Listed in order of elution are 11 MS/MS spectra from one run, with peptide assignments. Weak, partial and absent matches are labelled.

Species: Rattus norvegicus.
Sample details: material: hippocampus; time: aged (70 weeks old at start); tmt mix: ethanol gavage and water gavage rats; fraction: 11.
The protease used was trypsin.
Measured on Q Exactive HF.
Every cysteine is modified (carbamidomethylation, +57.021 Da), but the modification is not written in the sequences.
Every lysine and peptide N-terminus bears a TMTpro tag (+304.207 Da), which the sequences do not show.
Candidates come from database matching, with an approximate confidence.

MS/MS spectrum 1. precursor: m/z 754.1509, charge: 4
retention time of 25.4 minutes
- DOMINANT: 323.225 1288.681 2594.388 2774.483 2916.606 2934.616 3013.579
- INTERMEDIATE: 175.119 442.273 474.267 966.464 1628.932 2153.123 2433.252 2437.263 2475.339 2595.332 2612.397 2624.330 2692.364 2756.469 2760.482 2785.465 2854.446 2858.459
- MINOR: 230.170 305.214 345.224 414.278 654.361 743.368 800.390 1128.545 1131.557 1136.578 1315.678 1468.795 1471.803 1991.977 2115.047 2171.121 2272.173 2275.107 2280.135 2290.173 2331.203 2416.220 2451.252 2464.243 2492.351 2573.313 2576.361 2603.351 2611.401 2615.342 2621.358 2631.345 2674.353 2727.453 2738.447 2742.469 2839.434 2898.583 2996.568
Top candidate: none found

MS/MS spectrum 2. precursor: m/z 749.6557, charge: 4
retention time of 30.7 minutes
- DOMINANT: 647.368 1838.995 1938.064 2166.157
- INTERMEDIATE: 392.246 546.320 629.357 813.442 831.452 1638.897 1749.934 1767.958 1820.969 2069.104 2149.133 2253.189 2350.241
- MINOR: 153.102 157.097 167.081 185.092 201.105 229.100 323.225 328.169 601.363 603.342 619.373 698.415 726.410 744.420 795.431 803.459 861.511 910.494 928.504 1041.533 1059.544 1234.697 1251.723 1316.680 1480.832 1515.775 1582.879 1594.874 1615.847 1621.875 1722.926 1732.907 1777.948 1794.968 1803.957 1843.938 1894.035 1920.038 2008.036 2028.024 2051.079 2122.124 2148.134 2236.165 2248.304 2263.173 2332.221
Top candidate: not identified

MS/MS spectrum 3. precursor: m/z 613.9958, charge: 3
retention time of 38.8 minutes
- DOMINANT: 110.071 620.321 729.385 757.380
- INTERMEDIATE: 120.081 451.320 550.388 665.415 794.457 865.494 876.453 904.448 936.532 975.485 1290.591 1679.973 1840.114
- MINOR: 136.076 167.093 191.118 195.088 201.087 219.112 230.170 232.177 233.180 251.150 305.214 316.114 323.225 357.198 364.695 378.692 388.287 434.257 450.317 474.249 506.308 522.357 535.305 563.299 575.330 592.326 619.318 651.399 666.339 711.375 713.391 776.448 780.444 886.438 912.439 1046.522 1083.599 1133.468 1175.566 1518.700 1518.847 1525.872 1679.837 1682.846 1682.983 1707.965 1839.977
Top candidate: no confident match

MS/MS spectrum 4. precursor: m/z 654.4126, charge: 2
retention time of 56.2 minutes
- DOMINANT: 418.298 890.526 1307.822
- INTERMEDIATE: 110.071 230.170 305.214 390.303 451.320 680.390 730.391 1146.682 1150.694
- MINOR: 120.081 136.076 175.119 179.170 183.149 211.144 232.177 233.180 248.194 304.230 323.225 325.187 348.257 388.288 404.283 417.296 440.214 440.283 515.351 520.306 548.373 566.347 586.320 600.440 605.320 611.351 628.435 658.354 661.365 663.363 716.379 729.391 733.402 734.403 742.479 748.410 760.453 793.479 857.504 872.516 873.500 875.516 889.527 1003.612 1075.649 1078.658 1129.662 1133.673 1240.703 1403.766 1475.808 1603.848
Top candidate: not identified

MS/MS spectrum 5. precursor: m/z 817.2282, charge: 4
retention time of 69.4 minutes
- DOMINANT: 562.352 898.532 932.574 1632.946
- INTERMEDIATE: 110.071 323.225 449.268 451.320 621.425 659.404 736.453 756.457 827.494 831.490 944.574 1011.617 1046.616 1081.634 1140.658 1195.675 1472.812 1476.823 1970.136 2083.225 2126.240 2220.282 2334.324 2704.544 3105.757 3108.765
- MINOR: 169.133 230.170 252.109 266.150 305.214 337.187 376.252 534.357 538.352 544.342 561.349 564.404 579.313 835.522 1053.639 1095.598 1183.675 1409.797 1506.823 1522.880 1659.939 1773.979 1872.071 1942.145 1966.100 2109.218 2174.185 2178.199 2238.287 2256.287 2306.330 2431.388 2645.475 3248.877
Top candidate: unassigned

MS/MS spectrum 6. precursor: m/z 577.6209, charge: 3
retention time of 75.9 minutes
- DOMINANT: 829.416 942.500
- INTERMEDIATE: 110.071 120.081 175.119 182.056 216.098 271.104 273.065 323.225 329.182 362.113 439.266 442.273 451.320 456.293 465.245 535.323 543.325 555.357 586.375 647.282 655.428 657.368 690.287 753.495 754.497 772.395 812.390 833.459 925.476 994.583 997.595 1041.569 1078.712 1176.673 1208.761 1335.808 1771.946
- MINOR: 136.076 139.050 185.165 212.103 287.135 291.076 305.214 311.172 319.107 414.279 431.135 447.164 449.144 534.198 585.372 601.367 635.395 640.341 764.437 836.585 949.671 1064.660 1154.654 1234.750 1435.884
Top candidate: not identified

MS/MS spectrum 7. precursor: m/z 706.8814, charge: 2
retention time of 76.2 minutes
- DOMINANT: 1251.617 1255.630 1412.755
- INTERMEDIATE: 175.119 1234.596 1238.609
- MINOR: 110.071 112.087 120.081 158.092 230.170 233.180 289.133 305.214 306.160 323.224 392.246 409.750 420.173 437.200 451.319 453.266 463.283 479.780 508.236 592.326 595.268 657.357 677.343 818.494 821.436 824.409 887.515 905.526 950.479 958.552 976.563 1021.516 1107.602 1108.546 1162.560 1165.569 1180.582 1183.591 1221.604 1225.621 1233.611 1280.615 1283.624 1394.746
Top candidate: unknown

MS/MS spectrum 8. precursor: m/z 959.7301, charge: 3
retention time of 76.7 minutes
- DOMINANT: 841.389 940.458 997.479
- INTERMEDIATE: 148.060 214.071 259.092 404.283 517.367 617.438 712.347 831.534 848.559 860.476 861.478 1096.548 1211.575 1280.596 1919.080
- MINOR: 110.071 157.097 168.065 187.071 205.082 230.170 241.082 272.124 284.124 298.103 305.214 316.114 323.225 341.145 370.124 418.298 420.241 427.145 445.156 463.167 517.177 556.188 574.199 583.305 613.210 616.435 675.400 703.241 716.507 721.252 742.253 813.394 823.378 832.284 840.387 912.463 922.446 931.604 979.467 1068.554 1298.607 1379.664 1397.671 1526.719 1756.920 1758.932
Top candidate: unidentified

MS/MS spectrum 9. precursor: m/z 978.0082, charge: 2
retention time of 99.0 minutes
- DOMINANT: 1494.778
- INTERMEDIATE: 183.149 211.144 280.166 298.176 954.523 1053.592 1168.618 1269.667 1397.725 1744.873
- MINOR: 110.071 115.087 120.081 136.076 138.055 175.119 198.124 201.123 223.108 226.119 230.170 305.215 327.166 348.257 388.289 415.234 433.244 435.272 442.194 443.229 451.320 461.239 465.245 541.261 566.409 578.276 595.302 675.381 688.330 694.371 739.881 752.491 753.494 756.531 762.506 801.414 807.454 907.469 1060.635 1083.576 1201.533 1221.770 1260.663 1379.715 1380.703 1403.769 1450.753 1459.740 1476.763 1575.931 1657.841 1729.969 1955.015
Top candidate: unknown

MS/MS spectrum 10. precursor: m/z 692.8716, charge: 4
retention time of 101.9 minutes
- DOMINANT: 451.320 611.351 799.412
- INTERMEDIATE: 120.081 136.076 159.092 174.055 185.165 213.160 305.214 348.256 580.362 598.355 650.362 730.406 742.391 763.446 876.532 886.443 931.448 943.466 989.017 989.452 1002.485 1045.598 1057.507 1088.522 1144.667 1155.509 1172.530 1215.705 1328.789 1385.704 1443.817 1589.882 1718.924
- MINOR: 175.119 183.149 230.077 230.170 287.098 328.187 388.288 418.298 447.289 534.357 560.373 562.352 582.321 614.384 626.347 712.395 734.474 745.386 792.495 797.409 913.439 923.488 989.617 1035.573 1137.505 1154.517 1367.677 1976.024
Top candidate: unassigned

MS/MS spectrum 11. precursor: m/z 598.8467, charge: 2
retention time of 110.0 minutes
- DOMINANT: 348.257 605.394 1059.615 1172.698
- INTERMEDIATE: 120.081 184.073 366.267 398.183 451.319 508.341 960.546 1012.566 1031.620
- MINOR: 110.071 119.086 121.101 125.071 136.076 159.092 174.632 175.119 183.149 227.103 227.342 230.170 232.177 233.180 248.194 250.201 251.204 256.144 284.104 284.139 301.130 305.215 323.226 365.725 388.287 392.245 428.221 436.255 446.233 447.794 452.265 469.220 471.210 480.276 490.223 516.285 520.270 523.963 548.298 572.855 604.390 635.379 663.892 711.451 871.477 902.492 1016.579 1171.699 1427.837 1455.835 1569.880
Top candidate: unknown